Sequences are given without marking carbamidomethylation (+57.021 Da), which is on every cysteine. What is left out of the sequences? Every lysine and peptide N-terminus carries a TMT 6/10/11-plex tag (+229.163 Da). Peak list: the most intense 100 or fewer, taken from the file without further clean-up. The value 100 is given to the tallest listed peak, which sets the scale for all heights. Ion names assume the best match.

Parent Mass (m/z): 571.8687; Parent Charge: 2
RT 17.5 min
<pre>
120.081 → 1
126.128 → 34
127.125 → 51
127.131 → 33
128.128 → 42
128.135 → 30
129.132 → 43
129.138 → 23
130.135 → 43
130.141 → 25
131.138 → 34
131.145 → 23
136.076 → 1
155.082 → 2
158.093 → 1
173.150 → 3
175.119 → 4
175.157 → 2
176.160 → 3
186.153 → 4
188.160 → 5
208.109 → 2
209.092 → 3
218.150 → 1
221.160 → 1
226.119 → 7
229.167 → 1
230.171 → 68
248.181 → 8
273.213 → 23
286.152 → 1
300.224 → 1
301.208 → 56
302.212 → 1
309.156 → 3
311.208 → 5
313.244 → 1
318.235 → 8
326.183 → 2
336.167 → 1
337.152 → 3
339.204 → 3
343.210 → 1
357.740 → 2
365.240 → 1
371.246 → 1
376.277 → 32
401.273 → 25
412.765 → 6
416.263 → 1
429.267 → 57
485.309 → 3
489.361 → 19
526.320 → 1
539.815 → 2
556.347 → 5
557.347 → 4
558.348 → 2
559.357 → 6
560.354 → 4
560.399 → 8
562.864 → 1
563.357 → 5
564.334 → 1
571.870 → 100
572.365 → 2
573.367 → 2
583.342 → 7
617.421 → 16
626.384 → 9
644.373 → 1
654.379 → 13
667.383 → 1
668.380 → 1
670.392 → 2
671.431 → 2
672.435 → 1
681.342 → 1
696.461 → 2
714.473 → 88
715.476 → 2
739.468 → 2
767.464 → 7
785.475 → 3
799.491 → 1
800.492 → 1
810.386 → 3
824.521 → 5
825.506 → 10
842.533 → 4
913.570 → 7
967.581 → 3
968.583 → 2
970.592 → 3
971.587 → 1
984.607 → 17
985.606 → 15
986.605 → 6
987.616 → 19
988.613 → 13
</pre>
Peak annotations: 126.128 [reporter] | 127.125 [reporter] | 127.131 [reporter] | 128.128 [reporter] | 128.135 [reporter] | 129.132 [reporter] | 129.138 [reporter] | 130.135 [reporter] | 130.141 [reporter] | 131.138 [reporter] | 131.145 [reporter] | 155.082 [internal PG] | 226.119 [internal QP] | 230.171 [intact tag] | 273.213 [a(1)] | 301.208 [b(1)] | 302.212 [b(1) isotope] | 339.204 [internal PGAL] | 357.740 [y(5)(2+)] | 376.277 [y(1)] | 401.273 [a(2)] | 429.267 [b(2)] | 489.361 [y(2)] | 526.320 [b(3)] | 560.399 [y(3)] | 562.864 [parent-H2O(2+)] | 563.357 [parent-NH3(2+)] | 571.870 [parent(2+)] | 583.342 [b(4)] | 617.421 [y(4)] | 626.384 [a(5)] | 654.379 [b(5)] | 714.473 [y(5)] | 715.476 [y(5) isotope] | 739.468 [a(6)] | 767.464 [b(6)] | 825.506 [y(6)-NH3] | 842.533 [y(6)]
Possible sequences:
1) AQPGALK - 99%
PTMs: only the fixed ones
Calculated mass: 1141.7225 Da
Matched intensity: 81%
Bonds covered: 6 of 6
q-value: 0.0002
Order taken from the database: none

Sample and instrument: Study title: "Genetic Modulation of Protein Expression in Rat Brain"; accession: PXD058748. Taxon: Rattus norvegicus. Sample details: material: whole brain. Digest: trypsin. The fragmentation method was HCD, and the measurements were made on Orbitrap Fusion.